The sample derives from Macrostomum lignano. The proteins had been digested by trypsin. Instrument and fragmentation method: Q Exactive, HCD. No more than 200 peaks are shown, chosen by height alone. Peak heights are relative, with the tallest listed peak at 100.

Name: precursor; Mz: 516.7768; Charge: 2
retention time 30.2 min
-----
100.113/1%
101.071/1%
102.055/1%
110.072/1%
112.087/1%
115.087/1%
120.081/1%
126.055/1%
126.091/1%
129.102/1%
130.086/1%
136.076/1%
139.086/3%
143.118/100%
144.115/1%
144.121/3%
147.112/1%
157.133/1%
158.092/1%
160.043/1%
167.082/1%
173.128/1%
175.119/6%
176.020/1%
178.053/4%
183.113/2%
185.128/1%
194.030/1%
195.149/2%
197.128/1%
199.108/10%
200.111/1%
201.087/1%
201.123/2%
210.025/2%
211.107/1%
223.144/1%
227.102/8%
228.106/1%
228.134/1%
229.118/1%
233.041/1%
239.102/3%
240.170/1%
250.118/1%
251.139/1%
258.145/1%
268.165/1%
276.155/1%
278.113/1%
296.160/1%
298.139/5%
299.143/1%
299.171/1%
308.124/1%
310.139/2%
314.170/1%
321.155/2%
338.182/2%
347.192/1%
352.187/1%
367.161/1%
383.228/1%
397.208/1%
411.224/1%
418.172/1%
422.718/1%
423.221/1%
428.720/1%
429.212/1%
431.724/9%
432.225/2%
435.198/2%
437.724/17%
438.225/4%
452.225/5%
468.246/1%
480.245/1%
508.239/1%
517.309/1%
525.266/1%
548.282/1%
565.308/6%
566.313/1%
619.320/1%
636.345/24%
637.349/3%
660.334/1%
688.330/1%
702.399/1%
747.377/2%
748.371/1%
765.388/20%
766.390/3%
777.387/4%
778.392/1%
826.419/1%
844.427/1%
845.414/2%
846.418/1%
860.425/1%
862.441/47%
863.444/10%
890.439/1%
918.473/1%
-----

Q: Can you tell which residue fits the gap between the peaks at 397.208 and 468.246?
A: The residue matching the gap of 71.038 is alanine (A), residue mass 71.037.

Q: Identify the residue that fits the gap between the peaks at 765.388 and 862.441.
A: Peak-to-peak difference 97.053; matches proline (P), residue mass 97.053.

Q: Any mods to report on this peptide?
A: Yes, the peptide bears carbamidomethylation on the N-terminus.

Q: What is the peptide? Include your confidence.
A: {"[Carbamidomethyl]-LPEALNYR": 0.90}

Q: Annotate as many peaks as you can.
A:
102.055: imm. E
112.087: imm. R-17
136.076: imm. Y
143.118: a1
144.121: a1 iso1
157.133: int(AL-28)
158.092: y1-17
175.119: y1
185.128: int(AL)
199.108: int(PE-28)
200.111: int(PE-28) iso1
201.087: int(EA)
227.102: int(PE)
228.106: int(PE) iso1
228.134: int(LN)
240.170: a2
250.118: int(NY-28)
268.165: b2
278.113: int(NY)
296.160: int(EAL-18)
298.139: int(PEA)
299.143: int(PEA) iso1
299.171: int(ALN)
314.170: int(EAL)
321.155: y2-17
338.182: y2
397.208: b3
411.224: int(PEAL)
422.718: y7-18^2+
423.221: y7-18^2+ iso1
431.724: y7^2+
432.225: y7^2+ iso1
435.198: y3-17
452.225: y3
468.246: b4
525.266: int(PEALN)
548.282: y4-17
565.308: y4
566.313: y4 iso1
619.320: y5-17
636.345: y5
637.349: y5 iso1
688.330: int(PEALNY)
747.377: y6-18
765.388: y6
766.390: y6 iso1
844.427: y7-18
845.414: y7-17
846.418: y7-17 iso1
862.441: y7
863.444: y7 iso1